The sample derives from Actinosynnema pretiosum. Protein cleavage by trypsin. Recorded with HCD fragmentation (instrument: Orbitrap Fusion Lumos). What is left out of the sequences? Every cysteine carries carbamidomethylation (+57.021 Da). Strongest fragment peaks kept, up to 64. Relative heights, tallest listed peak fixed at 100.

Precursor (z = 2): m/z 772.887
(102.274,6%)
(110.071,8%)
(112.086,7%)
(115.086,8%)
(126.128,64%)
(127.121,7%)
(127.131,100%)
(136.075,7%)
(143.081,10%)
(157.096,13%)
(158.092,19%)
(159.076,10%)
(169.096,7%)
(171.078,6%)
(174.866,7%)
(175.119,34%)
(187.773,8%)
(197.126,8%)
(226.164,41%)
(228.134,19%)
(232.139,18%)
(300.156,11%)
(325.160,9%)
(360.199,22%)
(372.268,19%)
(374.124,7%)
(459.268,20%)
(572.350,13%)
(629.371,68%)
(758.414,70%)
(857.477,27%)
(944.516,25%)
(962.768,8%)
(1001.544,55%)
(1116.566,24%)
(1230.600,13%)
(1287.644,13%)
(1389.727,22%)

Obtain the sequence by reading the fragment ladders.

Precursor neutral mass is 1543.759 Da (m/z 772.887, charge state 2+).

y series, read from the C-terminus, starting from water plus a proton (19.018):
y1 175.119: +156.101 = R
y2 232.139: +57.020 = G
y3 360.199: +128.060 = Q
y4 459.268: +99.069 = V
y5 572.350: +113.082 = L/I
y6 629.371: +57.021 = G
y7 758.414: +129.043 = E
y8 857.477: +99.063 = V
y9 944.516: +87.039 = S
y10 1001.544: +57.028 = G
y11 1116.566: +115.022 = D
y12 1230.600: +114.034 = N
Delta mass, final y ion to intact peptide (MH+): 314.17 = a gap (could be K + W, in either order)

The steps fix {314.17}NDGSVEGLVQGR, where a mass stands for residues that they leave open. Read L as L or I.

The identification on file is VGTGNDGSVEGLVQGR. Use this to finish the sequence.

314.17: VGTG, 314.159 by calculation
Its calculated mass is 1543.759 Da, and the precursor gives 1543.759.

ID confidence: 0.99
Peak annotations:
* 758.414 = y7
* 629.371 = y6
* 1001.544 = y10
* 175.119 = y1
* 857.477 = y8
* 944.516 = y9
* 1116.566 = y11
* 360.199 = y3
* 459.268 = y4
* 158.092 = y1-NH3
* 228.134 = int. VQ
* 232.139 = y2
* 157.096 = b2
* 572.350 = y5
* 1230.600 = y12
* 1287.644 = y13
* 300.156 = int. EGL
* 159.076 = int. GT
* 112.086 = imm R-NH3